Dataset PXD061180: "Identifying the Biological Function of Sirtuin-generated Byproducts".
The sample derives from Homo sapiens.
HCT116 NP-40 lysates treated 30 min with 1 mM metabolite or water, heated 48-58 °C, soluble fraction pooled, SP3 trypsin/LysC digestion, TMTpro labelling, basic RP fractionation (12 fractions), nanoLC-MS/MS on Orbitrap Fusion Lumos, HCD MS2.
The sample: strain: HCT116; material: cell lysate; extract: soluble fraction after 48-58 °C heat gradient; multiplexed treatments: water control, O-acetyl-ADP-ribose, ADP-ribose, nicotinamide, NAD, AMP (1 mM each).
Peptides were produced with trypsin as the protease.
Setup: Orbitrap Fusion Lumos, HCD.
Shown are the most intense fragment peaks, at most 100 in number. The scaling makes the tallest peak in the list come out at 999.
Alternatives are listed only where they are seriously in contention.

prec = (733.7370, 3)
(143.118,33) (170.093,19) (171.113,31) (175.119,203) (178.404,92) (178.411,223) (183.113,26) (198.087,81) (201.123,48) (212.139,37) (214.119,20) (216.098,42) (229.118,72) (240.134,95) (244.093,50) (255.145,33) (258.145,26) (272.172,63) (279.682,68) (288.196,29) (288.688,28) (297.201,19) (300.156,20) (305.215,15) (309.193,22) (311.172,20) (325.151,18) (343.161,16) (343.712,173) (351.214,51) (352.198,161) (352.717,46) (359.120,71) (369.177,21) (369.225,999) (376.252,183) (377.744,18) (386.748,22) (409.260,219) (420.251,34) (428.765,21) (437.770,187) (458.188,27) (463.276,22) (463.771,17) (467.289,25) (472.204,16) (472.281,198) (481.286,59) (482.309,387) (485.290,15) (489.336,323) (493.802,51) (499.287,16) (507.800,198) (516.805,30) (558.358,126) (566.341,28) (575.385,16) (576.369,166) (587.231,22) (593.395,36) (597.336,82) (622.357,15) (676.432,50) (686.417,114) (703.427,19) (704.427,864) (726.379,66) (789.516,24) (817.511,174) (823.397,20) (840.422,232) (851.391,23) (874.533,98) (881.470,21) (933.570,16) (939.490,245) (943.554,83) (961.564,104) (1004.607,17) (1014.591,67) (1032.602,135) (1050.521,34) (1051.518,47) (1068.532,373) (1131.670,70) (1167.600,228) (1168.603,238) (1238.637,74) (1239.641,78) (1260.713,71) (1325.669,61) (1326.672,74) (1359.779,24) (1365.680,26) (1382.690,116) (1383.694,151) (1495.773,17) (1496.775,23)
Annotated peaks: 143.118: internal-LG-CO, 171.113: internal-LG, 175.119: y_1, 183.113: internal-LS-H2O, 198.087: internal-SQ-H2O, 201.123: internal-LS, 214.119: internal-VN, 216.098: internal-SQ, 229.118: internal-VE, 240.134: internal-LGS-H2O, 244.093: internal-NE, 255.145: y_2-NH3, 258.145: internal-LGS, 272.172: y_2, 300.156: internal-AVE, 305.215: intact tag, 325.151: internal-EVN-H2O, 343.161: internal-EVN, 351.214: y_3-H2O, 352.198: y_3-NH3, 359.120: internal-NED, 369.225: y_3, 376.252: b_1, 458.188: internal-VNED, 472.204: internal-EVNE, 482.309: y_4, 489.336: b_2, 558.358: b_3-H2O, 576.369: b_3, 597.336: y_5, 676.432: a_4, 686.417: b_4-H2O, 704.427: b_4, 726.379: y_6, 789.516: a_5, 817.511: b_5, 823.397: y_7-NH3, 840.422: y_7, 874.533: b_6, 933.570: a_7, 939.490: y_8, 943.554: b_7-H2O, 961.564: b_7, 1004.607: a_8, 1014.591: b_8-H2O, 1032.602: b_8, 1050.521: y_9-H2O, 1068.532: y_9, 1131.670: b_9, 1167.600: y_10, 1168.603: y_10 iso1, 1238.637: y_11, 1239.641: y_11 iso1, 1260.713: b_10, 1325.669: y_12, 1326.672: y_12 iso1, 1359.779: b_11, 1382.690: y_13, 1383.694: y_13 iso1, 1495.773: y_14, 1496.775: y_14 iso1
What it could be:
  (+304.21)-ALSQLGSAVEVNEDIPPR: 0.99
Chemical formula: C89[13C]7H160N24[15N]2O32; Calculated mass: 2198.1868 Da; Error: +1.1 ppm; Matched intensity: 77%; Bonds covered: 17 of 17; Source protein: STAM-binding protein (STAMBP, O95630); Organism: Homo sapiens